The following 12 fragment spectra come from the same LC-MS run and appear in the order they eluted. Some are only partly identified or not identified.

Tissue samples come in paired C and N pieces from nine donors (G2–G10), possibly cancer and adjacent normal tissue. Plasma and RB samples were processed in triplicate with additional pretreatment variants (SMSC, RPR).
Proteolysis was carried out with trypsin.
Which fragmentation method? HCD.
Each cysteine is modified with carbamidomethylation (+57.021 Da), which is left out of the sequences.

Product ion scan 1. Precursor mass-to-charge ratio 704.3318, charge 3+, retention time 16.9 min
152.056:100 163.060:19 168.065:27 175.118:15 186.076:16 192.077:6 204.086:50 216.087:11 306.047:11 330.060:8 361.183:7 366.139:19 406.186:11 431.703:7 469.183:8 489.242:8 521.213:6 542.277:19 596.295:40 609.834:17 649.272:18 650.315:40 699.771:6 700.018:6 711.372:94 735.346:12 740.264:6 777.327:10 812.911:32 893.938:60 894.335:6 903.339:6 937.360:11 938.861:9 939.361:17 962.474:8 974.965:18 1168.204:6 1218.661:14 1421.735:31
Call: KKN(+892.32)ITLDCAR
P(correct): 90%
PTMs: an N-glycan of composition HexNAc2Hex3 on N3
Chemical formula: C84H147N19O41S
Precursor error: +0.6 ppm
Matched intensity: 65%
Identified fragments: 175.118 y1, 406.186 y3, 521.213 y4, 735.346 y6, 962.474 y8, 168.065 ox HexNAc-2H2O, 186.076 ox HexNAc-H2O, 204.086 ox HexNAc, 366.139 ox HexHexNAc, 542.277 Y2^3, 596.295 Y3^3, 609.834 Y0^2, 650.315 Y4^3, 711.372 Y1^2, 812.911 Y2^2, 893.938 Y3^2, 974.965 Y4^2, 1218.661 Y0, 1421.735 Y1

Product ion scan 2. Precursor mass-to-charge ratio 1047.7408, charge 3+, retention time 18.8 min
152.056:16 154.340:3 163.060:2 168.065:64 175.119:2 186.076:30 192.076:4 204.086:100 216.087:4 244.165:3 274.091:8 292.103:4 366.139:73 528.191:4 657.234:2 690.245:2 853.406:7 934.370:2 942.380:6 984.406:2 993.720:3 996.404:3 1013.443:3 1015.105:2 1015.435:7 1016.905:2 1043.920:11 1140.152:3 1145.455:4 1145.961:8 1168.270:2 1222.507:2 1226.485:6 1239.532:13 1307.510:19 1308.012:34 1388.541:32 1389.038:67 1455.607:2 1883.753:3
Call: GPNCSEPECPGNCHLR, glycosylated (about 1257 Da of glycan, composition uncertain)
P(correct): 90%
Identified fragments: 175.119 y1, 853.406 y7, 1013.443 y8, 1239.532 y10, 1455.607 y12, 996.404 y8-NH3, 1222.507 y10-NH3, 168.065 ox HexNAc-2H2O, 186.076 ox HexNAc-H2O, 204.086 ox HexNAc, 366.139 ox HexHexNAc, 528.191 ox Hex2HexNAc, 942.380 Y0^2, 1043.920 Y1^2, 1145.455 Y2^2, 1226.485 Y3^2, 1307.510 Y4^2, 1388.541 Y5^2, 1883.753 Y0, 1145.961 Y2^2 13C, 1308.012 Y4^2 13C, 1389.038 Y5^2 13C

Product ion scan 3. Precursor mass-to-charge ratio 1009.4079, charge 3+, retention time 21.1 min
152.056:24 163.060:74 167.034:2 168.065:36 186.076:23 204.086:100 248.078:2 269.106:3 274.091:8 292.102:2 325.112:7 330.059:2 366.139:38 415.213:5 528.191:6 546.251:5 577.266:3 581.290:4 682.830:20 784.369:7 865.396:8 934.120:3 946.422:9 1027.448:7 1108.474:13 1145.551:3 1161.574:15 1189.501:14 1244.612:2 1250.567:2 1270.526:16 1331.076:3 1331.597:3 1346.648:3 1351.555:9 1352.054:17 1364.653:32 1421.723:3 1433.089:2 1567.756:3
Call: NSTTLVMHMK, glycosylated (about 1865 Da of glycan, composition uncertain)
P(correct): 90%
Identified fragments: 415.213 y3, 546.251 y4, 168.065 ox HexNAc-2H2O, 186.076 ox HexNAc-H2O, 204.086 ox HexNAc, 366.139 ox HexHexNAc, 528.191 ox Hex2HexNAc, 577.266 Y3^3, 581.290 Y0^2, 682.830 Y1^2, 784.369 Y2^2, 865.396 Y3^2, 946.422 Y4^2, 1027.448 Y5^2, 1161.574 Y0, 1364.653 Y1, 1567.756 Y2, 269.106 MH internal

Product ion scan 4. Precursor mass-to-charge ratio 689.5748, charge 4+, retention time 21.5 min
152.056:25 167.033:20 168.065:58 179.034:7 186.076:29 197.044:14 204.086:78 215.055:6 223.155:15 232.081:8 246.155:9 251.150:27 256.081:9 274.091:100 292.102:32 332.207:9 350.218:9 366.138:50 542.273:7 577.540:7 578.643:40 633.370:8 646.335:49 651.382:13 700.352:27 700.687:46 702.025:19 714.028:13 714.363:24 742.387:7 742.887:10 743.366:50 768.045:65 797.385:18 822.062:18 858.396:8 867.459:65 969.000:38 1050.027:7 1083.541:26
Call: HLVTTVPKDPEAAEAR with O-linked sugar of composition HexNAc2Hex2NeuAc1 (+1021.360 Da); the site is not settled
P(correct): 90%
Identified fragments: 246.155 y2, 743.366 y7, 858.396 y8, 1083.541 y10, 542.273 y10^2, 742.387 y14^2, 251.150 b2, 350.218 b3, 651.382 b6, 332.207 b3-H2O, 633.370 b6-H2O, 223.155 a2, 168.065 ox HexNAc-2H2O, 186.076 ox HexNAc-H2O, 204.086 ox HexNAc, 274.091 ox NeuAc-H2O, 292.102 ox NeuAc, 366.138 ox HexHexNAc, 578.643 Y0^3, 646.335 Y1^3, 867.459 Y0^2, 969.000 Y1^2, 742.887 y14^2 13C

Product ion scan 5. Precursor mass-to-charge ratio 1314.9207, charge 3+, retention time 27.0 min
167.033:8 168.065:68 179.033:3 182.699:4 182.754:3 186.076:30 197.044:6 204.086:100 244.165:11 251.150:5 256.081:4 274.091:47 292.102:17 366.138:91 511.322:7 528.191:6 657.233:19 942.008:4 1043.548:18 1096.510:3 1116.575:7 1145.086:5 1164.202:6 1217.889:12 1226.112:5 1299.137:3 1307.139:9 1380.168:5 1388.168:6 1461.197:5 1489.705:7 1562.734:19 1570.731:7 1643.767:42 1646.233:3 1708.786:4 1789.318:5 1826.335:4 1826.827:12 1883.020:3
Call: not identified

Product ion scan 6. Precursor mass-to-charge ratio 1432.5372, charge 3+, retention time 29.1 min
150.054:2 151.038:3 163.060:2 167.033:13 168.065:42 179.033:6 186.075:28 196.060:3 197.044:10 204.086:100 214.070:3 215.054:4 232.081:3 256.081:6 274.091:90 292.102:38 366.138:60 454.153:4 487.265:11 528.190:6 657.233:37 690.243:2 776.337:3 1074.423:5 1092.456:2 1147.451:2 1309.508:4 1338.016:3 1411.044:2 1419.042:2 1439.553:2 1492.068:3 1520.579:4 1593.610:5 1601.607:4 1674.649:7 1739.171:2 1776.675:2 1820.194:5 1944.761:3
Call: GN(+2350.83)FSTEGCGCVCEPGWK
P(correct): 90%
PTMs: an N-glycan of composition HexNAc4Hex5Fuc1NeuAc2 on N2
Chemical formula: C170H263N29O93S3
Precursor error: -0.1 ppm
Matched intensity: 82%
Identified fragments: 487.265 y4, 776.337 y6, 1092.456 y9, 1309.508 y11, 168.065 ox HexNAc-2H2O, 186.075 ox HexNAc-H2O, 204.086 ox HexNAc, 274.091 ox NeuAc-H2O, 292.102 ox NeuAc, 366.138 ox HexHexNAc, 528.190 ox Hex2HexNAc, 657.233 ox HexHexNAcNeuAc, 1074.423 Y1^2, 1147.451 Y1+Fuc^2, 1338.016 Y4^2, 1419.042 Y5^2, 1944.761 Y0

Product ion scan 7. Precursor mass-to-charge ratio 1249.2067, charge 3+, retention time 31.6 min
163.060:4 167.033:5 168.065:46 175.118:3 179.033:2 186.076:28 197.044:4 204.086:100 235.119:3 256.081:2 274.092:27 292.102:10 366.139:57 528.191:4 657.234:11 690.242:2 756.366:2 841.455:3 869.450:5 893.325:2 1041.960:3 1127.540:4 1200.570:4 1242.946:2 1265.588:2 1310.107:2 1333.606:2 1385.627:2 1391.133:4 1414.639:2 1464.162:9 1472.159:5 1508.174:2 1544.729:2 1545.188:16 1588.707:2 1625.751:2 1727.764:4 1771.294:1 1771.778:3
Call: unidentified

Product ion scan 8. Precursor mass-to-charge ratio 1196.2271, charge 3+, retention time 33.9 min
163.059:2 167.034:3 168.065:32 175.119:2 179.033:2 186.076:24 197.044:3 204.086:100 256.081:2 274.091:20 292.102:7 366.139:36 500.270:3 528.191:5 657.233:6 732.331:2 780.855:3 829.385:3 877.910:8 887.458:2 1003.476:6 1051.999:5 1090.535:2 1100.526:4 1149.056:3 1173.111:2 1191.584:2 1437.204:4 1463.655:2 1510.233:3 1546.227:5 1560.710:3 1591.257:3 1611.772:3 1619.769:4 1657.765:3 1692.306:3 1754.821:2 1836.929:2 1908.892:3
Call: no reliable match

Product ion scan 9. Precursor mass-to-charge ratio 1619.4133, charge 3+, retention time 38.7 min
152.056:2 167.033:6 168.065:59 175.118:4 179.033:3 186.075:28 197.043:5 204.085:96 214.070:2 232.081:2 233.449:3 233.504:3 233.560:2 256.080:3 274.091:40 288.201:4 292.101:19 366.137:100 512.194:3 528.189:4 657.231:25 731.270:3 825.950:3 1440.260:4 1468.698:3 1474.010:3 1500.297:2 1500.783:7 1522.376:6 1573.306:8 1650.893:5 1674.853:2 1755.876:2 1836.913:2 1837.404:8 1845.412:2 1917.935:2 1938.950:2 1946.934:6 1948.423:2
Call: unknown

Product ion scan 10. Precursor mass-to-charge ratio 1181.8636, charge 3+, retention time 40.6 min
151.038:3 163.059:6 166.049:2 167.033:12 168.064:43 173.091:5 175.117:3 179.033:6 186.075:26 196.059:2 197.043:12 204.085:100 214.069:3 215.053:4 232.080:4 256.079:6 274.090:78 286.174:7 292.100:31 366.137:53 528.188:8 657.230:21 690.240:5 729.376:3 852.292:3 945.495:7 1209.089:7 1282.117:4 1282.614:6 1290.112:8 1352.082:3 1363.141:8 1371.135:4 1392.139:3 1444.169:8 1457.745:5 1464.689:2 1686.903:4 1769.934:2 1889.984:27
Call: TALFPDLLAQGN(+1856.66)ASLR
P(correct): 90%
PTMs: an N-glycan of composition HexNAc3Hex5Fuc1NeuAc1 on N12
Chemical formula: C146H239N25O75
Precursor error: +0.9 ppm
Matched intensity: 79%
Identified fragments: 175.117 y1, 173.091 b2, 286.174 b3, 168.064 ox HexNAc-2H2O, 186.075 ox HexNAc-H2O, 204.085 ox HexNAc, 274.090 ox NeuAc-H2O, 292.100 ox NeuAc, 366.137 ox HexHexNAc, 528.188 ox Hex2HexNAc, 657.230 ox HexHexNAcNeuAc, 945.495 Y1^2, 1209.089 Y4^2, 1290.112 Y5^2, 1686.903 Y0, 1889.984 Y1

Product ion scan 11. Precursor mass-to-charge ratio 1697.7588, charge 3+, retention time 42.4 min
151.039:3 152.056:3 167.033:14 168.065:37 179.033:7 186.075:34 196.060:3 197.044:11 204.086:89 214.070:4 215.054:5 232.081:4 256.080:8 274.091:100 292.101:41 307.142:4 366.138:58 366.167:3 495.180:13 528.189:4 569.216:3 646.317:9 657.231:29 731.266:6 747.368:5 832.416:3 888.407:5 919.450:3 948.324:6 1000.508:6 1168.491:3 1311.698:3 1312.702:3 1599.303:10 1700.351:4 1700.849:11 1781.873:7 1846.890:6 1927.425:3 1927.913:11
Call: none found

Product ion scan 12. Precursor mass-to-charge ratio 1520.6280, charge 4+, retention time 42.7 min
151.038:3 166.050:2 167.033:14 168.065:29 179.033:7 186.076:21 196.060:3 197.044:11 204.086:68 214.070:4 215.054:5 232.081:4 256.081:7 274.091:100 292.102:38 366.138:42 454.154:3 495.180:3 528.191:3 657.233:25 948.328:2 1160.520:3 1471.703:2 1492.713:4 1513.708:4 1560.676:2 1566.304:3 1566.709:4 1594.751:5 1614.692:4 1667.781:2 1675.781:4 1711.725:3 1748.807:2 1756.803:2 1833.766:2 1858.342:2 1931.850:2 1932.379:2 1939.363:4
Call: none found